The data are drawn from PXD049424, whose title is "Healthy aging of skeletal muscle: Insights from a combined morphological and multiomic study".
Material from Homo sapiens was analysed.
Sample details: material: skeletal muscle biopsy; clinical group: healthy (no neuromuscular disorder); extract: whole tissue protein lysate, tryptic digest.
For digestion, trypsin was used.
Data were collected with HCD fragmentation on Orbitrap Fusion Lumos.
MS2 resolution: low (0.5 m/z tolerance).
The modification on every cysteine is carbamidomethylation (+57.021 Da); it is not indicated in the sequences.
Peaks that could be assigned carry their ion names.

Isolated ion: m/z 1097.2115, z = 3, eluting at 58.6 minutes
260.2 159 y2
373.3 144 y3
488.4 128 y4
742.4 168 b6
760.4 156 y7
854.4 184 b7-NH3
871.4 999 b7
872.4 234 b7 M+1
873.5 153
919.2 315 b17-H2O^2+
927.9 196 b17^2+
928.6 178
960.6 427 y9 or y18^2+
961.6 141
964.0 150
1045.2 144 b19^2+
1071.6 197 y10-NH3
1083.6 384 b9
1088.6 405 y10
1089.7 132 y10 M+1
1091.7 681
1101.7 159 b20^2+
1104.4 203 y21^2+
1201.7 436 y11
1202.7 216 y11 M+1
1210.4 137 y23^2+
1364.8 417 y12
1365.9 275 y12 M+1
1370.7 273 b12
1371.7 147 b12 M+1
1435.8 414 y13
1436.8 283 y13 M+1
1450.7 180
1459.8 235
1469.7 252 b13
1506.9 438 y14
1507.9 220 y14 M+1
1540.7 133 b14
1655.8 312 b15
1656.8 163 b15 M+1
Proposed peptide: QREEQAEPDGTEVADKAAYLQSLNSADLLK, probability 0.99
Modifications: none
Chemical formula: C139H225N39O53
Calculated mass: 3288.6110 Da
Explained intensity: 84%
Cleavages seen: 16 of 29
Observed mass: 3288.613 Da
Residues the ladder does not order: Q1-A6, P8-D9, G10-E12, Q21-L23, N24-A26, L29-K30